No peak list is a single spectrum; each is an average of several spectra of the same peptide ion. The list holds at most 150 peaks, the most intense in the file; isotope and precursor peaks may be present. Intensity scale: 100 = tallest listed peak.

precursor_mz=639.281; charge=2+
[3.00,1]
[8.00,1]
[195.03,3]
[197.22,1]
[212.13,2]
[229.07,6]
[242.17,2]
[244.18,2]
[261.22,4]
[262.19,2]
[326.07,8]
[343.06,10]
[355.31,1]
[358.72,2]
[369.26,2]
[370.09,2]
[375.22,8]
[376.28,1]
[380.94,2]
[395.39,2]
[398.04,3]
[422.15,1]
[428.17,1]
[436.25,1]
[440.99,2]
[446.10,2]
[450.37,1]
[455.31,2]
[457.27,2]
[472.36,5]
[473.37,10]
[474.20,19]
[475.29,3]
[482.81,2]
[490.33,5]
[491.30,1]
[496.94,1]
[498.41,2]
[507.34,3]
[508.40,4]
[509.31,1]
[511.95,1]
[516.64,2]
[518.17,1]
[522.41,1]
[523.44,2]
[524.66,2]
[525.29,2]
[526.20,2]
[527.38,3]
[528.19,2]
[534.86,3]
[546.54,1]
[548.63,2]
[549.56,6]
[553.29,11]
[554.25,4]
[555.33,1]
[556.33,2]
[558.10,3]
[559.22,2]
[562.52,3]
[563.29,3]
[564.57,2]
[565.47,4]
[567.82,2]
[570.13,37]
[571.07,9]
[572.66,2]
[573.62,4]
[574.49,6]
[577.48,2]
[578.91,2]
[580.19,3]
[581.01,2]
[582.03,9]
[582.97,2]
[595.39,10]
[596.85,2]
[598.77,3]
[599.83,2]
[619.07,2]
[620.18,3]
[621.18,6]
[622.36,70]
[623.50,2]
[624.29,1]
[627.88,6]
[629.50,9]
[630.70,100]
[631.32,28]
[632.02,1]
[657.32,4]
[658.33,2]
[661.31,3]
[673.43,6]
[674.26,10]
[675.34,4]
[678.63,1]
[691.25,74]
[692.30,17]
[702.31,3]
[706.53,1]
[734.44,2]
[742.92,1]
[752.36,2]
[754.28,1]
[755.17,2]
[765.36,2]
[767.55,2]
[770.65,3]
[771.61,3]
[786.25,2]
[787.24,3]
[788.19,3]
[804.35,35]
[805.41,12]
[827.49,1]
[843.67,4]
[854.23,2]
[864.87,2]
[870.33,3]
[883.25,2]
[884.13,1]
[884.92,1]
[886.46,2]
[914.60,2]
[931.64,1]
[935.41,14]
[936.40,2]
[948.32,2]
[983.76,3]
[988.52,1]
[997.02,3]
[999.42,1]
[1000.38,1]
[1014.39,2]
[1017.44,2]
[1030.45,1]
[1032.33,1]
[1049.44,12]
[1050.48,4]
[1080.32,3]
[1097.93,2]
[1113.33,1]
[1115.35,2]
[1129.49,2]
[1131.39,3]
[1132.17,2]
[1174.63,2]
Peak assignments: b2-NH3 at 212.13, b2 at 229.07, y2-NH3 at 244.18, y2 at 261.22, b3-NH3 at 326.07, b3 at 343.06, y3 at 375.22, y3 iso1 at 376.28, a4 at 446.10, b4 at 474.20, b4 iso1 at 475.29, y4 at 490.33, y4 iso1 at 491.30, y9^2+ at 525.29, b5-NH3 at 570.13, b5-NH3 iso1 at 571.07, y10^2+ at 582.03, prec-H2O^2+ at 630.70, b6-NH3 at 657.32, b6-NH3 iso1 at 658.33, b6 at 674.26, b6 iso1 at 675.34, y6 at 691.25, y6 iso1 at 692.30, y7 at 804.35, y7 iso1 at 805.41, y8 at 935.41, y8 iso1 at 936.40, y9 at 1049.44, y9 iso1 at 1050.48, b10 at 1131.39
Suggested sequence: NNNMISNDNNK [almost certain]
Formula: C48H80N18O21S
Calculated monoisotopic mass: 1276.5466 Da
Matched intensity: 52%
Bond coverage: 10 of 10

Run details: Species of origin: Plasmodium falciparum. Frag. method: CID. Fragment masses are of low resolution, good to about 0.5 m/z.